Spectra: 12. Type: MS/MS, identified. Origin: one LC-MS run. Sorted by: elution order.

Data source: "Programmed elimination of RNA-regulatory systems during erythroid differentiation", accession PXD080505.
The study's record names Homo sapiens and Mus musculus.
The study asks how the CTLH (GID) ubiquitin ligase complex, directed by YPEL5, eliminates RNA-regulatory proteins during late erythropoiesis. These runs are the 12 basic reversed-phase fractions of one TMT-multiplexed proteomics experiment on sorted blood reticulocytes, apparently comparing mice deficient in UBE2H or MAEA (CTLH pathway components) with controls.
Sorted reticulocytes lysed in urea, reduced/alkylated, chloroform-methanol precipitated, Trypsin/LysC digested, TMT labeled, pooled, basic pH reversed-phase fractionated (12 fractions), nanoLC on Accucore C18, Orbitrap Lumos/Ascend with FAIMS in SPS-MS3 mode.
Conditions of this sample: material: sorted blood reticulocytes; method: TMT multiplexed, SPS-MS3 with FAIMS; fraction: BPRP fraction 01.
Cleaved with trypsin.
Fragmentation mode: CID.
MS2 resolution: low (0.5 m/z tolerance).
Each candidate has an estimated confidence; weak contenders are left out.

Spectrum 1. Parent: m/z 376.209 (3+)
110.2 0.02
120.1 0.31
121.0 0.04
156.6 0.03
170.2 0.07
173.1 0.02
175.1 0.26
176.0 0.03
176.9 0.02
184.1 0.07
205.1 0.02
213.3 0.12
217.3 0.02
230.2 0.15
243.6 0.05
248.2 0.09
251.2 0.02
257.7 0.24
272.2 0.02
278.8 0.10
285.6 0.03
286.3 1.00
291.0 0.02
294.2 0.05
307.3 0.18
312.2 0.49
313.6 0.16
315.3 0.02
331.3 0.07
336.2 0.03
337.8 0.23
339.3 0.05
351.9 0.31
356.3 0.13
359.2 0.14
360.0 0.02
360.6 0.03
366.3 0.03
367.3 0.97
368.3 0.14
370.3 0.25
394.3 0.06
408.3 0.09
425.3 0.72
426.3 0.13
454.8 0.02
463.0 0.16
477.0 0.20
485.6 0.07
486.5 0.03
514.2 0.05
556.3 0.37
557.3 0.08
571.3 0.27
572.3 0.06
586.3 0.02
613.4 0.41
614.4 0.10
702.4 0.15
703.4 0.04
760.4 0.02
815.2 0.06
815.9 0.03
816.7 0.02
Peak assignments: 110.2 [immonium H], 120.1 [immonium F], 156.6 [y2(2+)], 175.1 [y1], 184.1 [b1(2+)], 213.3 [y3(2+)], 257.7 [b2(2+)], 278.8 [y4(2+)], 286.3 [b3(2+)], 294.2 [y2-H2O], 307.3 [y5(2+)], 312.2 [y2], 339.3 [a1], 351.9 [b4(2+)], 367.3 [b1], 368.3 [b1+i], 370.3 [parent-H2O(3+)], 408.3 [b5(2+) or y3-NH3], 425.3 [y3], 426.3 [y3+i], 477.0 [b6(2+)], 514.2 [b2], 556.3 [y4], 557.3 [y4+i], 571.3 [b3], 572.3 [b3+i], 613.4 [y5], 614.4 [y5+i], 702.4 [b4], 703.4 [b4+i], 760.4 [y6]
Peptide: [TMT6plex]-HFGMLHR
Posterior probability: 99%
Other contenders: none
Protein: Hsp90 co-chaperone Cdc37 (Cdc37, Q61081) | Species: Mus musculus

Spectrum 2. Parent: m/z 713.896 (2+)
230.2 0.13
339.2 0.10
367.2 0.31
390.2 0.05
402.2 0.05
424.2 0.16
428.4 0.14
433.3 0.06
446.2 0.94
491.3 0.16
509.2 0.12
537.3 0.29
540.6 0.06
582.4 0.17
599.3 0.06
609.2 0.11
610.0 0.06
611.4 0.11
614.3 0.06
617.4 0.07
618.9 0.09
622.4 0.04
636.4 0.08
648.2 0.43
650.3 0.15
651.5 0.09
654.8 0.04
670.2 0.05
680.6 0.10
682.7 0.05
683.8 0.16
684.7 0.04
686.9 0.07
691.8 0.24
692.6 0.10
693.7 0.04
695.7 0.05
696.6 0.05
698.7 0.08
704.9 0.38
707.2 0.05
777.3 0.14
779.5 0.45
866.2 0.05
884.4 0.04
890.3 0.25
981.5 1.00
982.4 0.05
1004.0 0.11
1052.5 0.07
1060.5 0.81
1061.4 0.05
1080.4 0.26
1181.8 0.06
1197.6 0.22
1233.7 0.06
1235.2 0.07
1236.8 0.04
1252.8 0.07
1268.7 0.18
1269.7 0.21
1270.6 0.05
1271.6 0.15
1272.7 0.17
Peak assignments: 339.2 [a1], 367.2 [b1], 390.2 [b5(2+)], 424.2 [b2], 446.2 [y4], 491.3 [b7(2+)], 509.2 [a3], 537.3 [b3], 622.4 [a4], 648.2 [y6], 650.3 [b4], 704.9 [parent-H2O(2+)], 777.3 [y7], 779.5 [b5], 890.3 [y8], 981.5 [b7], 982.4 [b7+i], 1052.5 [a8], 1060.5 [y10], 1061.4 [y10+i], 1080.4 [b8], 1252.8 [b10]
Peptide: [TMT6plex]-HGLLESDVTAR
Posterior probability: 99%
Other contenders: none
Protein: Spectrin alpha chain, erythrocytic 1 (Spta1, P08032) | Species: Mus musculus

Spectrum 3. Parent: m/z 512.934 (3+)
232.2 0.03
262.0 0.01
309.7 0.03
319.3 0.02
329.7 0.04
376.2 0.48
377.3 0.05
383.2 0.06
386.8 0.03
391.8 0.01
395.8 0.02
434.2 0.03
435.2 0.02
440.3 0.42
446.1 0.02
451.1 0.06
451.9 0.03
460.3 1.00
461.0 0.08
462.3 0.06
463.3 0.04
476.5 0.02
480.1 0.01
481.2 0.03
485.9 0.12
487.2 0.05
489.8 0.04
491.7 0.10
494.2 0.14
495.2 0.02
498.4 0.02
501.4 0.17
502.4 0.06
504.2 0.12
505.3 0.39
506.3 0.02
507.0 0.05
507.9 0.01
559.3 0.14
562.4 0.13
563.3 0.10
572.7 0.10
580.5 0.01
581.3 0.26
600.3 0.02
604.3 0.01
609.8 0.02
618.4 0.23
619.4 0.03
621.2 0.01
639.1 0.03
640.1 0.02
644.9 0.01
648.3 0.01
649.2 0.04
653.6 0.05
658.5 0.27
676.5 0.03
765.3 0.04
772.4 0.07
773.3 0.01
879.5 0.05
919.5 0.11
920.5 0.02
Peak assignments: 232.2 [y2], 309.7 [y6(2+)], 376.2 [y4], 377.3 [y4+i], 383.2 [y7(2+)], 440.3 [y8(2+)], 460.3 [b6(2+)], 487.2 [y5-H2O], 489.8 [y9(2+)], 505.3 [y5], 506.3 [y5+i], 559.3 [b3], 581.3 [b8(2+)], 618.4 [y6], 619.4 [y6+i], 658.5 [b4], 772.4 [b5], 773.3 [b5+i], 879.5 [y8], 919.5 [b6], 920.5 [b6+i]
Peptide: [TMT6plex]-SEIVNM[Oxidation]LEGSGR
Posterior probability: 99%
Other contenders: none
Protein: Ankyrin-1 (Ank1, Q02357) | Species: Mus musculus

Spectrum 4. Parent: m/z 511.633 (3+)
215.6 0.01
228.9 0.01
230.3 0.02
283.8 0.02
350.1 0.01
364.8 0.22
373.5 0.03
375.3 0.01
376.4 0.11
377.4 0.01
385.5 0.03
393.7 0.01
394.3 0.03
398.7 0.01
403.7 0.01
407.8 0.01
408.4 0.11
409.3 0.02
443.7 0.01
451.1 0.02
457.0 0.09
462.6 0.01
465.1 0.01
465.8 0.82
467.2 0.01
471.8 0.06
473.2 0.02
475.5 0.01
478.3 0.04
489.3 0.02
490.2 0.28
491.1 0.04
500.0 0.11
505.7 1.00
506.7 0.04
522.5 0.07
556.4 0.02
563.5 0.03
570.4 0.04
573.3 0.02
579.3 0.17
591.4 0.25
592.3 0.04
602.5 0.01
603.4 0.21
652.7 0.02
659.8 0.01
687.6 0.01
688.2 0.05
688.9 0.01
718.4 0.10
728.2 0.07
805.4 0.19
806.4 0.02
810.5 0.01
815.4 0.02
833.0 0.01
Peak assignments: 364.8 [b4(2+)], 376.4 [y1], 377.4 [y1+i], 394.3 [y5-H2O(2+)], 408.4 [b5(2+)], 457.0 [b6-H2O(2+)], 465.8 [b6(2+)], 471.8 [y6(2+)], 478.3 [b2], 490.2 [y2], 491.1 [y2+i], 505.7 [parent-H2O(3+)], 522.5 [b7(2+)], 563.5 [a3], 573.3 [b3-H2O], 579.3 [b8(2+) or y8(2+)], 591.4 [b3], 592.3 [b3+i], 603.4 [y3], 718.4 [y4], 805.4 [y5], 806.4 [y5+i], 815.4 [b5]
Peptide: [TMT6plex]-FTIHSDLNK[TMT6plex]
Posterior probability: 99%
Other contenders: none
Protein: Gamma-tubulin complex component 5 (Tubgcp5, Q8BKN5) | Species: Mus musculus

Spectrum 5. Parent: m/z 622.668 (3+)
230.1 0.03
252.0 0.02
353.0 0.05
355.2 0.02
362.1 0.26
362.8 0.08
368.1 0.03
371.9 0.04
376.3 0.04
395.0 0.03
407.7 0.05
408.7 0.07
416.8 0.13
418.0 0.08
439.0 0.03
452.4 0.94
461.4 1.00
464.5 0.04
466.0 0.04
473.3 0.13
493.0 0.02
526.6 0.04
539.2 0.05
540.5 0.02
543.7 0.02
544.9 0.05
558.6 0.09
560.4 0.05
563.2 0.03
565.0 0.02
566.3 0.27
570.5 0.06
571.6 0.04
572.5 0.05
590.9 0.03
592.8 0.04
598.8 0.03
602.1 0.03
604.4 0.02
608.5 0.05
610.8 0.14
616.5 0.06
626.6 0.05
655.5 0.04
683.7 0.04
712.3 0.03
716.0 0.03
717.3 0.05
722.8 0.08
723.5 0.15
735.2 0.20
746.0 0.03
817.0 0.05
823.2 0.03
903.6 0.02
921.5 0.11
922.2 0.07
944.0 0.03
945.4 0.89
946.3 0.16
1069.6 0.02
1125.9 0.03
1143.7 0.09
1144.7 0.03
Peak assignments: 362.1 [y4(2+)], 416.8 [b6(2+)], 452.4 [y6-H2O(2+)], 461.4 [y6(2+)], 473.3 [b7(2+)], 539.2 [y2], 566.3 [y8(2+)], 717.3 [b5-H2O], 723.5 [y4], 735.2 [b5], 921.5 [y6], 945.4 [b7], 946.3 [b7+i], 1143.7 [b9], 1144.7 [b9+i]
Peptide: [TMT6plex]-SSDDTPLPTPSYK[TMT6plex]
Posterior probability: 99%
Other contenders: none

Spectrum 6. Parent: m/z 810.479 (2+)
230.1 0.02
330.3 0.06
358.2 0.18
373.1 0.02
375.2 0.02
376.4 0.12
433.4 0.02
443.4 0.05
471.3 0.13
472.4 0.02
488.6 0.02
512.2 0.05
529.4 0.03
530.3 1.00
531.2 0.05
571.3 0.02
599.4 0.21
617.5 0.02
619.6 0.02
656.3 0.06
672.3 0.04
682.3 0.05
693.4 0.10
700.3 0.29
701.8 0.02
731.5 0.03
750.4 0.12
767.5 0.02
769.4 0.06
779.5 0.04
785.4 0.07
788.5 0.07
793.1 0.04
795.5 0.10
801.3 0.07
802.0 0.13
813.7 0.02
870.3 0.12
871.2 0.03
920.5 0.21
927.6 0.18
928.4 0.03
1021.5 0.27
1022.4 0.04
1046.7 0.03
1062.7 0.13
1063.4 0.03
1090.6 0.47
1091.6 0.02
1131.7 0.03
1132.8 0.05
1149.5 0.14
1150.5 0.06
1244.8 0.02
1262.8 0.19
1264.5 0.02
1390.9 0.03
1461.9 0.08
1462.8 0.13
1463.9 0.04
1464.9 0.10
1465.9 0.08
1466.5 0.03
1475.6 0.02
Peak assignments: 330.3 [a1], 358.2 [b1], 376.4 [y1], 433.4 [y2], 471.3 [b2], 472.4 [b2+i], 530.3 [y3], 531.2 [y3+i], 571.3 [a3], 599.4 [b3], 672.3 [a4], 682.3 [b4-H2O], 693.4 [y4], 700.3 [b4], 750.4 [y5], 785.4 [a5], 795.5 [b5-H2O], 920.5 [y7], 927.6 [b7], 928.4 [b7+i], 1021.5 [y8], 1022.4 [y8+i], 1062.7 [a8], 1090.6 [b8], 1091.6 [b8+i], 1131.7 [y9-H2O], 1149.5 [y9], 1150.5 [y9+i], 1262.8 [y10]
Peptide: [TMT6plex]-QLQTLGGYPGK[TMT6plex]
Posterior probability: 99%
Other contenders: none

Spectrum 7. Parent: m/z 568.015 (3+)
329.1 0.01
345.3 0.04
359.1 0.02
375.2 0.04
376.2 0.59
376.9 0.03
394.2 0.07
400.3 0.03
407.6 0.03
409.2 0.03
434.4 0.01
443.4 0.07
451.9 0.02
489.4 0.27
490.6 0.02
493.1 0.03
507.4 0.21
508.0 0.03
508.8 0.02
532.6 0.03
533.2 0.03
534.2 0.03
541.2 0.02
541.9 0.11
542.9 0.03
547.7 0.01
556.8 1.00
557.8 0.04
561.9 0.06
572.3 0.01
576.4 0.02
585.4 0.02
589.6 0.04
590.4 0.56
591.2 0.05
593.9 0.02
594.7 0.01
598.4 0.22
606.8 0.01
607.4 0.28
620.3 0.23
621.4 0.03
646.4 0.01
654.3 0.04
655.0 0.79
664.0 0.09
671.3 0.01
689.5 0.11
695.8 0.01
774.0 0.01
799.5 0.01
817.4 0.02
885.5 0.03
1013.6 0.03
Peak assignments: 345.3 [y4(2+)], 376.2 [y1], 407.6 [b5(2+)], 409.2 [y5(2+)], 443.4 [b6(2+)], 489.4 [y2], 490.6 [y2+i], 507.4 [b7(2+)], 541.9 [y8(2+)], 556.8 [b8(2+)], 590.4 [y3], 591.2 [y3+i], 598.4 [b9-H2O(2+)], 607.4 [b9(2+)], 620.3 [b3], 621.4 [b3+i], 655.0 [b10-H2O(2+)], 664.0 [b10(2+)], 689.5 [y4], 885.5 [b6], 1013.6 [b7]
Peptide: [TMT6plex]-VYQPPAQVTLK[TMT6plex]
Posterior probability: 99%
Other contenders: none
Protein: Intercellular adhesion molecule 2 (Icam2, P35330) | Species: Mus musculus

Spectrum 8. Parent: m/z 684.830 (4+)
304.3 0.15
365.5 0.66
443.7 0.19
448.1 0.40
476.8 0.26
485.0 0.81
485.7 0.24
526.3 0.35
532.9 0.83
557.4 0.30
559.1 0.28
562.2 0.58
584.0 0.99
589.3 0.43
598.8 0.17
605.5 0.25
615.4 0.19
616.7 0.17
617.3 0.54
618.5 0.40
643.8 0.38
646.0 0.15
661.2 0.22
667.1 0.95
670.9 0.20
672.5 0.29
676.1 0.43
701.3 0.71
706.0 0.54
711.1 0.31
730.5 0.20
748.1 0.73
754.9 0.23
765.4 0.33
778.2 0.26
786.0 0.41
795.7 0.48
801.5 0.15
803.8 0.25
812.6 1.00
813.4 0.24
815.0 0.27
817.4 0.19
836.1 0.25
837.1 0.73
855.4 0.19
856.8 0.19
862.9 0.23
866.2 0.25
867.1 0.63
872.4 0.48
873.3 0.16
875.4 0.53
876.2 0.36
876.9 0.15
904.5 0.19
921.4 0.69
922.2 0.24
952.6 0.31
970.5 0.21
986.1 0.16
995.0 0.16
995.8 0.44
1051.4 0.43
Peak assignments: 557.4 [y11(2+)], 617.3 [y5], 670.9 [y13(2+)], 730.5 [b5-H2O], 786.0 [y15(2+)], 812.6 [b13(2+)], 855.4 [y8-NH3], 872.4 [y8], 873.3 [y8+i], 921.4 [y18(2+)], 952.6 [b7], 986.1 [y19-H2O(2+)], 995.0 [y19(2+)]
Peptide: [TMT6plex]-NVM[Oxidation]SAFGLTDDQVSGPPSAPTEDR
Posterior probability: 90%
Other contenders: none
Protein: TFG protein (Tfg, Q9Z1A1) | Species: Mus musculus

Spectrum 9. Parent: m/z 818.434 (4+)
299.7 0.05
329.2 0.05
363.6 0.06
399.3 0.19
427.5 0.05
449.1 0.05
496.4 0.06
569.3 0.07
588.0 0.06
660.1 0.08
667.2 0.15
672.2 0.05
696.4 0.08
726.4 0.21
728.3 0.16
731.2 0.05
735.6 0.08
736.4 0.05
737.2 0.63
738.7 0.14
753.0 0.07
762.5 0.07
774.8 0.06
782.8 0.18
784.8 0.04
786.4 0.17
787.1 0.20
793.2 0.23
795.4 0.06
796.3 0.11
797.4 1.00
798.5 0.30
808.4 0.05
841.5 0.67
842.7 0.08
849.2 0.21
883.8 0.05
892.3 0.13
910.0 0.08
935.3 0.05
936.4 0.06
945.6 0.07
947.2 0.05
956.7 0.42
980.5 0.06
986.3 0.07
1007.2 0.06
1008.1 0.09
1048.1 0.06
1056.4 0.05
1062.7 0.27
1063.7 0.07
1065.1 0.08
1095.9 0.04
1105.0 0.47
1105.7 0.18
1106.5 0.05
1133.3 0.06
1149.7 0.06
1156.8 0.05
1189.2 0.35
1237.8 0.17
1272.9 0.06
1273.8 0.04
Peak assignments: 399.3 [b6(2+)], 726.4 [b5], 728.3 [y14(2+)], 737.2 [y21(3+)], 793.2 [y15(2+) or y23(3+)], 797.4 [b6], 798.5 [b6+i], 841.5 [y16(2+)], 849.2 [y25(3+)], 892.3 [y17(2+)], 956.7 [y18(2+)], 1007.2 [y19(2+)], 1056.4 [y20(2+)], 1062.7 [b9], 1063.7 [b9+i], 1105.0 [y21(2+)], 1156.8 [y11], 1189.2 [y23(2+)], 1237.8 [y24(2+)]
Peptide: [TMT6plex]-TAPVQAPPAPVTETPEPAMPSGVYRPPGAR
Posterior probability: 90%
Other contenders: none
Protein: Carnitine deficiency-associated gene expressed in ventricle 3 (Cdv3, A0A087WRM0) | Species: Mus musculus

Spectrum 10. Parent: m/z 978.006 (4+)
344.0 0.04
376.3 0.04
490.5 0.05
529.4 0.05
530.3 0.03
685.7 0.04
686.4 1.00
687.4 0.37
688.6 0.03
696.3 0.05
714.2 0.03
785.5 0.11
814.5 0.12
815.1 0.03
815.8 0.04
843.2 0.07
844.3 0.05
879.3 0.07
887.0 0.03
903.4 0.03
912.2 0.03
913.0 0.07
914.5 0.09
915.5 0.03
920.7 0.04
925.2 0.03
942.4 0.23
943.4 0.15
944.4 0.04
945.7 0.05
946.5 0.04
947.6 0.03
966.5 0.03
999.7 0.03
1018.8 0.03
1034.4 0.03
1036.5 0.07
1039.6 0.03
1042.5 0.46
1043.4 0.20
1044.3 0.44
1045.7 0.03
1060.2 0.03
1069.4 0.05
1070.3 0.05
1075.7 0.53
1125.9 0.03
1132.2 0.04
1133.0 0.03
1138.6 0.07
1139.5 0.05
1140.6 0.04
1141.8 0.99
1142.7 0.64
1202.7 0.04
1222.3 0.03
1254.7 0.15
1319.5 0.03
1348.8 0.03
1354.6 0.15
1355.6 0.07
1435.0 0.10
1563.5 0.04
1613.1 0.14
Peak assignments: 376.3 [y1], 490.5 [y2], 529.4 [b3], 686.4 [y4], 687.4 [y4+i], 785.5 [y5], 814.5 [y12(2+)], 914.5 [y6], 915.5 [y6+i], 1042.5 [y7], 1043.4 [y7+i], 1141.8 [b16(2+)], 1202.7 [y8], 1354.6 [b20(2+)]
Peptide: [TMT6plex]-DALPEYSTFDVNM[Oxidation]K[TMT6plex]PVPQEAC[Carbamidomethyl]QEVPVNK[TMT6plex]
Posterior probability: 90%
Other contenders: none
Protein: Large ribosomal subunit protein bL19m (Mrpl19, Q9D338) | Species: Mus musculus

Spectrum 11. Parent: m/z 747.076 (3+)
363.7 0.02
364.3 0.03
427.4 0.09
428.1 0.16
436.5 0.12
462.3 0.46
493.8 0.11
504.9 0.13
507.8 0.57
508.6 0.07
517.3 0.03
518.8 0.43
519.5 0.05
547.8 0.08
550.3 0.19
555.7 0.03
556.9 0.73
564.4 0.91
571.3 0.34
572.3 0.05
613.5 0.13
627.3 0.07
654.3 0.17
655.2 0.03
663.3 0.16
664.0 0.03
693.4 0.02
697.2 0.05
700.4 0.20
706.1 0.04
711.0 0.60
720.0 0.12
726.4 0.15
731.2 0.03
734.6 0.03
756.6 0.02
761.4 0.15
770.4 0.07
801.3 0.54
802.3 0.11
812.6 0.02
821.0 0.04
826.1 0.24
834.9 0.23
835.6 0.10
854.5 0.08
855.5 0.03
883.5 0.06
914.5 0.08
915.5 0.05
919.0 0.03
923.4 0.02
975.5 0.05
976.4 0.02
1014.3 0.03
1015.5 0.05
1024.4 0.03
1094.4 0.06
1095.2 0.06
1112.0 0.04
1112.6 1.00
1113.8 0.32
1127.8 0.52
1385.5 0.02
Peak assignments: 428.1 [b5(2+)], 462.3 [b2-H2O], 507.8 [b6(2+)], 547.8 [y10-H2O(2+)], 556.9 [y10(2+)], 564.4 [b7(2+)], 571.3 [y5], 572.3 [y5+i], 613.5 [y11(2+)], 627.3 [b3], 654.3 [b9-H2O(2+)], 663.3 [b9(2+)], 693.4 [y12(2+)], 700.4 [y6], 711.0 [b10-H2O(2+)], 720.0 [b10(2+)], 726.4 [b4], 761.4 [b11-H2O(2+)], 770.4 [b11(2+)], 801.3 [y7], 802.3 [y7+i], 826.1 [b12-H2O(2+)], 834.9 [b12(2+)], 854.5 [b5], 855.5 [b5+i], 883.5 [b13(2+)], 914.5 [y8], 915.5 [y8+i], 919.0 [b14(2+)], 975.5 [b15(2+)], 1015.5 [y9], 1112.6 [y10], 1113.8 [y10+i], 1127.8 [b7], 1385.5 [y12]
Peptide: [TMT6plex]-HIFVQC[Carbamidomethyl]LPTITEPAIDR
Posterior probability: 99%
Other contenders: none
Protein: Interferon-gamma-inducible GTPase 10 (Gm12250, Q0GUM3) | Species: Mus musculus

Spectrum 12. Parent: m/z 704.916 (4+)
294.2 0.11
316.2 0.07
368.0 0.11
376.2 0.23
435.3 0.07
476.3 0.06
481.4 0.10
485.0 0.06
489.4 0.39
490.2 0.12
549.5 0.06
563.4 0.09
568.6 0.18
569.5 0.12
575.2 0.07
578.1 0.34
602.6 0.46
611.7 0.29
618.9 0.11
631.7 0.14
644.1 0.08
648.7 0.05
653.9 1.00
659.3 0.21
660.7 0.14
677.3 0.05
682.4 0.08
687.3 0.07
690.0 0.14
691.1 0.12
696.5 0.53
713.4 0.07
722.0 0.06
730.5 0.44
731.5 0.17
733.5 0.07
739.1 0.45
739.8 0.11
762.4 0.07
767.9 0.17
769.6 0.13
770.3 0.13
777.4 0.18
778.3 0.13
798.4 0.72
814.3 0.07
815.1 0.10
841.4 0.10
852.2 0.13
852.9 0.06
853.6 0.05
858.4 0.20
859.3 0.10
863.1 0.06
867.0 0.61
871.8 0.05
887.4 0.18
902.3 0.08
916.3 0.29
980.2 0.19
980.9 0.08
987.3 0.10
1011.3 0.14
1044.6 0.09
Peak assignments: 294.2 [b1(2+)], 376.2 [y1], 489.4 [y2], 490.2 [y2+i], 578.1 [b10(3+)], 602.6 [y3], 653.9 [b12(3+)], 696.5 [b13(3+)], 722.0 [y10(2+)], 730.5 [y4], 731.5 [y4+i], 739.1 [b14(3+)], 769.6 [b8(2+) or a3], 798.4 [b9(2+)], 867.0 [b10(2+)], 916.3 [b11(2+)], 980.2 [b12(2+)], 1044.6 [b13(2+)]
Peptide: [TMT6plex]-K[TMT6plex]PLYWDLYGHVQQQLLK[TMT6plex]
Posterior probability: 99%
Other contenders: none
Protein: Docking protein 1 (Dok1, P97465) | Species: Mus musculus